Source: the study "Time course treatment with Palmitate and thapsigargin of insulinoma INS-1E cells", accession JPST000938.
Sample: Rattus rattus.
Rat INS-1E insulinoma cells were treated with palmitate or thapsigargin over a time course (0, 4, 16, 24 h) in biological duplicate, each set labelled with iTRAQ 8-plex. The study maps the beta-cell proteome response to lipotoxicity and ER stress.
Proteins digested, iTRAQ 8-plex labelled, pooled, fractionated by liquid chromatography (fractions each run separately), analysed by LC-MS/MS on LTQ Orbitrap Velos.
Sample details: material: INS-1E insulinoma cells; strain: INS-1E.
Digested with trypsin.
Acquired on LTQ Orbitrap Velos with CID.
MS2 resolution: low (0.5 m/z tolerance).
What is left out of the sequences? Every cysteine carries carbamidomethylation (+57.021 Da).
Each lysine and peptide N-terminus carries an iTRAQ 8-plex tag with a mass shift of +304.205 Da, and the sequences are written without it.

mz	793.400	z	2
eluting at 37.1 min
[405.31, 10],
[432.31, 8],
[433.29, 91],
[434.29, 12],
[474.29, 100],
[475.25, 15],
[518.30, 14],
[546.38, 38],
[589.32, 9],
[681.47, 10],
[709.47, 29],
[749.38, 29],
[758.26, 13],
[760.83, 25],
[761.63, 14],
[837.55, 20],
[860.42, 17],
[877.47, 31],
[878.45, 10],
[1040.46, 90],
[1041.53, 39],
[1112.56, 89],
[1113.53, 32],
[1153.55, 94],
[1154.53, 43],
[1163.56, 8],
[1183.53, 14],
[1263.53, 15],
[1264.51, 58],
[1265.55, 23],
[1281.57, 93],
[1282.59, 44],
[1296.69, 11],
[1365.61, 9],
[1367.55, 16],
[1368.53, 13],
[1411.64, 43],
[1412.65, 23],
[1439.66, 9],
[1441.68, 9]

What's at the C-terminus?
R, that is, arginine.

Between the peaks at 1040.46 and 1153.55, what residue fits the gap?
It works out to 113.09, which fits leucine or isoleucine (L/I) (residue mass 113.08).

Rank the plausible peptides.
QLYQCDAIDR
Match probability: 0.99

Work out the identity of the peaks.
y4 = 474.29 | y5 = 589.32 | y6 = 749.38 | y7 = 877.47 | y8 = 1040.46 | y9 = 1153.55 | b1 = 433.29 | b2 = 546.38 | b3 = 709.47 | b4 = 837.55 | b6 = 1112.56 | b7 = 1183.53 | b8 = 1296.69 | b9 = 1411.64 | y7-17 = 860.42 | a1 = 405.31 | a2 = 518.30 | a3 = 681.47 | b1 isotope = 434.29 | y4 isotope = 475.25 | y7 isotope = 878.45 | y8 isotope = 1041.53 | b6 isotope = 1113.53 | y9 isotope = 1154.53 | b9 isotope = 1412.65

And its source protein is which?
Probable ATP-dependent RNA helicase DHX40 (Dhx40, Q5XI69, Rattus norvegicus), residues 466 to 475.

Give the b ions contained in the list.
b1, b2, b3, b4, b6, b7, b8 and b9.

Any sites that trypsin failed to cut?
No missed sites.

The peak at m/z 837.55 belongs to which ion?
mz=837.55; ion=b4; description=the first 4 residues (QLYQ), charge 1+